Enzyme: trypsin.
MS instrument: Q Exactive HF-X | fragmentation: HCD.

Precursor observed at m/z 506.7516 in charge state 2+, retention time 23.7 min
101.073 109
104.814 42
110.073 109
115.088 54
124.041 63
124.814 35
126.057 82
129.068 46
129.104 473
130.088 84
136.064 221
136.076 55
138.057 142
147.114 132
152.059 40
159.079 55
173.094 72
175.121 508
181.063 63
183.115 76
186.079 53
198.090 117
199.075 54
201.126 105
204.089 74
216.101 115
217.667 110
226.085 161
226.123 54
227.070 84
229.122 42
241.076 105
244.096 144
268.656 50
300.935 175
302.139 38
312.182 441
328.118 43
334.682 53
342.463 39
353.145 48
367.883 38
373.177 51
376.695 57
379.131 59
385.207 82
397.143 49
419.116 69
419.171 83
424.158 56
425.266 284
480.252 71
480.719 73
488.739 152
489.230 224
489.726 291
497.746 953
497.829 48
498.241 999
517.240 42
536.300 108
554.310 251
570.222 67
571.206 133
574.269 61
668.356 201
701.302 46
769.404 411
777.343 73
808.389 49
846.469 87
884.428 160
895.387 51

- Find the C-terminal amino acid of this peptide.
  Arginine, R.

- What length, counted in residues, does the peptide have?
  Residues: 8.

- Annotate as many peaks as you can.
  175.121 y1 +R | 312.182 y2 +H | 425.266 y3 +L | 554.310 y4 +E | 668.356 y5 +N | 334.682 y5 2+ | 769.404 y6 +T | 385.207 y6 2+ | 884.428 y7 +D | 244.096 b2 +QD | 536.300 y4-H2O | 268.656 y4-H2O 2+ | 376.695 y6-NH3 2+ | 226.085 b2-H2O | 227.070 b2-NH3 | 328.118 b3-NH3 | 570.222 b5-H2O | 571.206 b5-NH3 | 101.073 a1 | 216.101 a2 | 497.746 prec-H2O 2+ | 498.241 prec-NH3 2+ | 110.073 immonium H

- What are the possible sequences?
  QDTNELHR
Probability correct: 99%
Next best: none

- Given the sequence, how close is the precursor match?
  The calculated m/z comes out at 506.7440, for an error of +15.1 ppm.

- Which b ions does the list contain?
  b2.

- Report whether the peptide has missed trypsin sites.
  Zero.

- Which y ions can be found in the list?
  y1, y2, y3, y4, y5, y6 and y7.